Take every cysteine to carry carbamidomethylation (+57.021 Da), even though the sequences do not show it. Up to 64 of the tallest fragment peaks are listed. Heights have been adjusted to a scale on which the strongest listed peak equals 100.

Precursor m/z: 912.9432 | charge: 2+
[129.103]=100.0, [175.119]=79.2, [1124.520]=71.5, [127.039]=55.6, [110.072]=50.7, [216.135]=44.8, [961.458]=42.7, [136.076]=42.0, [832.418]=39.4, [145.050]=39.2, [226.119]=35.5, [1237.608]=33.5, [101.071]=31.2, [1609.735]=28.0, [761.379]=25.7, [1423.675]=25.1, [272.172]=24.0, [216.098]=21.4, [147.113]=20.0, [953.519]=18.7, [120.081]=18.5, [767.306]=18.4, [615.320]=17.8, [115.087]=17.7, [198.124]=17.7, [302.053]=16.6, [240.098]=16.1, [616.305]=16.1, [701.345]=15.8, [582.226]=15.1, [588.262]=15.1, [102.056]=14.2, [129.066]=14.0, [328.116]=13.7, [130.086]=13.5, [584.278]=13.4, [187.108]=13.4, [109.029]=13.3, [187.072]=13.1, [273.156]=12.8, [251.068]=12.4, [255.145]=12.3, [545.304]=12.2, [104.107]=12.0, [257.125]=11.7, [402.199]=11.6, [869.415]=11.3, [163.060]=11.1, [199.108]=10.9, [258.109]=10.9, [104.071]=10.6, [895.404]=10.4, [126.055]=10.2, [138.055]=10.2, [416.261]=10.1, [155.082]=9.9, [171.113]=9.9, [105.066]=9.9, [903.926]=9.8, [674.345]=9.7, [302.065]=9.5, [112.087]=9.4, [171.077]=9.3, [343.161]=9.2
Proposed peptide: SKGEGEIYEASEEQIR (0.99)
Molecular formula: C76H121N21O31; Calculated mass: 1823.8537 Da; Explained intensity: 49%; Measured neutral mass: 1823.872 Da; Stretches of unproven order: G5-E6, Q14-I15
Ions assigned:
175.119,y1
416.261,y3
545.304,y4
674.345,y5
761.379,y6
832.418,y7
961.458,y8
1124.520,y9
1237.608,y10
1423.675,y12
1609.735,y14
869.415,y15++
216.135,b2
273.156,b3
402.199,b4
588.262,b6
701.345,b7
198.124,b2-H2O
199.108,b2-NH3
255.145,b3-H2O
903.926,precursor-H2O++
187.072,int GE
240.098,int EQ-H2O
258.109,int EQ
101.071,immonium Q
102.056,immonium E
112.087,immonium R-NH3
136.076,immonium Y

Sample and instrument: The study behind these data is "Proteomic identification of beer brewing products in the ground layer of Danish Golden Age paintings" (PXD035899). Sample details: material: painting ground layer (canvas). The protease used was trypsin. Spectra were acquired by HCD fragmentation; the instrument was Q Exactive HF.